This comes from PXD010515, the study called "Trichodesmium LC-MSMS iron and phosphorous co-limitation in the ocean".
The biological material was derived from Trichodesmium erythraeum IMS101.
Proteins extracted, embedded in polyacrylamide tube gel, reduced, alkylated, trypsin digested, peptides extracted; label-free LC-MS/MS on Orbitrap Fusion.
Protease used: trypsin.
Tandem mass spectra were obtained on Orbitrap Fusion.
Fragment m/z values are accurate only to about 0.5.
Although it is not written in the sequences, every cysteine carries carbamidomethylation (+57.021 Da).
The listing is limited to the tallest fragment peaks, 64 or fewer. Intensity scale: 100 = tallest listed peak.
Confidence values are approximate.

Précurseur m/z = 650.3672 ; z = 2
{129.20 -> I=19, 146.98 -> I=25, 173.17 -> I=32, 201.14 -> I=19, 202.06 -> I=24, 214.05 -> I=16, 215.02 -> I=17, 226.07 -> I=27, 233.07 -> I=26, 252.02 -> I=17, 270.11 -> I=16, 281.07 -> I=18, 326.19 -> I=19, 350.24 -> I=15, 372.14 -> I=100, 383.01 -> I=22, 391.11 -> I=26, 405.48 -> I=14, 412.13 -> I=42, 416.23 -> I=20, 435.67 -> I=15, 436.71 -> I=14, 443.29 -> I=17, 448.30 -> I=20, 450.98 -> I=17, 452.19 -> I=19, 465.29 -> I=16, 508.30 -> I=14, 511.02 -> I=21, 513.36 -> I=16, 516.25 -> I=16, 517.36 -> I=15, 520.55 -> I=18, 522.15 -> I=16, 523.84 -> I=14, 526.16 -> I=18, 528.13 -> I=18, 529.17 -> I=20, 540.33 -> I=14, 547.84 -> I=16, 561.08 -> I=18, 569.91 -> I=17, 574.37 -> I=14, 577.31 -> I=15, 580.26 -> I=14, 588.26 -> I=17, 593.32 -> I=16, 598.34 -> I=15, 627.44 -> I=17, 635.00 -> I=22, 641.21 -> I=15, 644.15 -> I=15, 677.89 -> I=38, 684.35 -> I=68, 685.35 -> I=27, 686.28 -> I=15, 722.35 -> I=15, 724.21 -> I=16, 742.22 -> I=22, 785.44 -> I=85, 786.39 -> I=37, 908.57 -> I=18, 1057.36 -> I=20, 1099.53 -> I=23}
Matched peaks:
y1 +K 146.98
y3 +PQ 372.14
y4 +A 443.29
y6 +AI 627.44
y7 +G 684.35
y8 +T 785.44
y11 +SNL 1099.53
b2 +VT 201.14
b3-H2O 270.11
b6-H2O 598.34
a2 173.17
a6 588.26
precursor-H2O++ 641.21
y7 M+1 685.35
y8 M+1 786.39
Call: VTSNLTGAIAPQK, secure
PTMs: none | Precursor mass error: +0.3 ppm | Explained intensity: 36% | Bond coverage: 7 of 12 | Taxon: Trichodesmium erythraeum | Observed mass: 1298.720 Da